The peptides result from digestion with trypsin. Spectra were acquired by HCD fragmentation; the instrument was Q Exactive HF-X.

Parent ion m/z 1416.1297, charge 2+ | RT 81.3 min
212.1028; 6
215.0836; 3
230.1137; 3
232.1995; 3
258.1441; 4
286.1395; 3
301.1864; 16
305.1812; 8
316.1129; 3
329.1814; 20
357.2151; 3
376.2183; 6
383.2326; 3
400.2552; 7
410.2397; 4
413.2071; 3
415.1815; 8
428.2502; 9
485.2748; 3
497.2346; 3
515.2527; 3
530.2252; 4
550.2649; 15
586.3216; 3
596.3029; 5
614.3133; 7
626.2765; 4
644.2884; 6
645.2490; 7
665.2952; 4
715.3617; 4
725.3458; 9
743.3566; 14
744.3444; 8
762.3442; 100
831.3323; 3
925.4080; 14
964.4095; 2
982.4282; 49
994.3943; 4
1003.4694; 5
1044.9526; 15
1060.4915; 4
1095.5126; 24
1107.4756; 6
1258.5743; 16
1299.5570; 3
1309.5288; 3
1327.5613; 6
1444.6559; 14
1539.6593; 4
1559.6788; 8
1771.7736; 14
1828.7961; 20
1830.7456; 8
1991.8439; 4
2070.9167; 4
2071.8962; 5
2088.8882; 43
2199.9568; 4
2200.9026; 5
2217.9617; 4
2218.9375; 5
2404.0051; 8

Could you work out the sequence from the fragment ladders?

The precursor ion at m/z 1416.1297 carries charge 2+, so its neutral mass is 2830.245 Da.

y series, reading in from the C-terminus, initial value water plus a proton (19.018):
y(n) 305.1812: +286.1634 = a gap of unknown composition
y(n) 376.2183: +71.0371 = A
y(n) 550.2649: +174.0466 = possibly S + S
y(n) 665.2952: +115.0303 = D
y(n) 762.3442: +97.0490 = P
y(n) 925.4080: +163.0638 = Y
y(n) 982.4282: +57.0202 = G
y(n) 1095.5126: +113.0844 = L/I
y(n) 1258.5743: +163.0617 = Y
y(n) 1444.6559: +186.0816 = W
y(n) 1559.6788: +115.0229 = D
y(n) 1771.7736: +212.0948 = possibly D + P
y(n) 1828.7961: +57.0225 = G
y(n) 1991.8439: +163.0478 = Y
y(n) 2088.8882: +97.0443 = P
y(n) 2404.0051: +315.1169 = possibly E + W
From the last y ion up to MH+: 427.25 = a gap of unknown composition

b series read N-terminus first; origin at a proton (1.007):
b(n) 230.1137: +229.1064 = possibly Q + T
b(n) 329.1814: +99.0677 = V
b(n) 428.2502: +99.0688 = V
b(n) 485.2748: +57.0246 = G
b(n) 614.3133: +129.0385 = E
b(n) 743.3566: +129.0433 = E
b(n) 1003.4694: +260.1128 = possibly L/I + M(+15.99), or P + Y
b(n) 1060.4915: +57.0221 = G

These singly charged ions give only part of the sequence: [gap 229.1064]VVGEEPYG[gap 212.0948]DWYLGYPD[gap 174.0466]A[gap 286.1634]. Any L could be I.

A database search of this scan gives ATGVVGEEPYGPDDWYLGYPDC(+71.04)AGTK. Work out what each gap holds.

ATG weighs 229.106, for the gap of 229.1064.
PD weighs 212.080, for the gap of 212.0948.
C(+71.04) weighs 174.046, for the gap of 174.0466.
GTK weighs 286.164, for the gap of 286.1634.
Its calculated mass is 2830.243 Da, and the precursor gives 2830.245.

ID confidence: 90%
Interpreted peaks: 762.3442 = y7; 982.4282 = y9; 2088.8882 = y18; 1095.5126 = y10; 1828.7961 = y16; 329.1814 = b4; 1258.5743 = y11; 301.1864 = a4; 550.2649 = y5; 1044.9526 = y18++; 1444.6559 = y12; 1771.7736 = y15; 743.3566 = b8; 925.4080 = y8; 725.3458 = b8-H2O; 428.2502 = b5; 1559.6788 = y13; 305.1812 = y3; 2404.0051 = y21; 415.1815 = int VGEE; 400.2552 = a5; 645.2490 = int PYGPDD; 614.3133 = b7; 212.1028 = b3-H2O; 376.2183 = y4; 596.3029 = b7-H2O; 2200.9026 = y19-NH3; 1003.4694 = b10; 1991.8439 = y17; 258.1441 = int TGV; 715.3617 = a8; 530.2252 = int PYGPD; 1060.4915 = b11; 665.2952 = y6; 410.2397 = b5-H2O; 316.1129 = int GEE; 357.2151 = int TGVV; 230.1137 = b3; 286.1395 = int VGE; 485.2748 = b6; 586.3216 = a7; 964.4095 = y9-H2O